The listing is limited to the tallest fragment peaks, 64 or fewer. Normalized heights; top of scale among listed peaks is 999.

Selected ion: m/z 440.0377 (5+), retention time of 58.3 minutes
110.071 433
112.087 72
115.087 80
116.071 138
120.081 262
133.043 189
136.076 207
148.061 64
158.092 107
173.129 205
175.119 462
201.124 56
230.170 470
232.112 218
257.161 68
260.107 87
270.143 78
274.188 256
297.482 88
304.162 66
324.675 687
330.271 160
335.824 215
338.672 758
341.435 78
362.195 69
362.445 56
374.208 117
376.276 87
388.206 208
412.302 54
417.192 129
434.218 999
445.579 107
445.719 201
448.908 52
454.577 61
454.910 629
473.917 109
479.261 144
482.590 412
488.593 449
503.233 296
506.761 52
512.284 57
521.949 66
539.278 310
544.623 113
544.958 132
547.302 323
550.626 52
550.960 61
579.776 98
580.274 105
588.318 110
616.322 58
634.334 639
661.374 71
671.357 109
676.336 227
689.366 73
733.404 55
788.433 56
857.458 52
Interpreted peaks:
434.218,y3
338.672,b4^2
634.334,y5
454.910,b8^3
230.170,intact tag
175.119,y1
488.593,b9^3
110.071,H immonium
547.302,y4
539.278,b3
503.233,b7^2
274.188,y2
676.336,b4
232.112,internal C(+57.02)V-28
335.824,b7^3
388.206,b5^2
173.129,internal TV-28
445.719,b6^2
133.043,C(cam) immonium
417.192,y3-17
588.318,b12^3
158.092,y1-17
297.482,b6^3
260.107,internal C(+57.02)V
270.143,b3^2
689.366,internal DDK(+229.16)T
112.087,R-17 immonium
257.161,y2-17
550.960,b11^3 13C
616.322,y5-18
201.124,internal TV
733.404,y6
550.626,b11^3
Top candidate: (+229.16)-HGDHVDDK(+229.16)TVSLC(+57.02)VR
Confidence: very high, 99%
Modifications: a TMT 6/10/11-plex tag on the N-terminus, a TMT 6/10/11-plex tag on K8 and carbamidomethylation on C13; Elemental formula: C87[13C]8H156N26[15N]2O29S; Mass error: -0.1 ppm; Bonds covered: 12 of 14; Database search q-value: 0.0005; From protein: Ferredoxin--NADP reductase (Synpcc7942_0978, Q31PL1); Observed mass: 2195.152 Da

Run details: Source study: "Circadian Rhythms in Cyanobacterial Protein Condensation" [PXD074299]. Sample species: Synechococcus elongatus PCC 7942 = FACHB-805. Sample details: strain: PCC 7942; time: dawn; extract: insoluble pellet fraction. The protease used was trypsin. How were the spectra acquired? On Orbitrap Fusion Lumos, using HCD.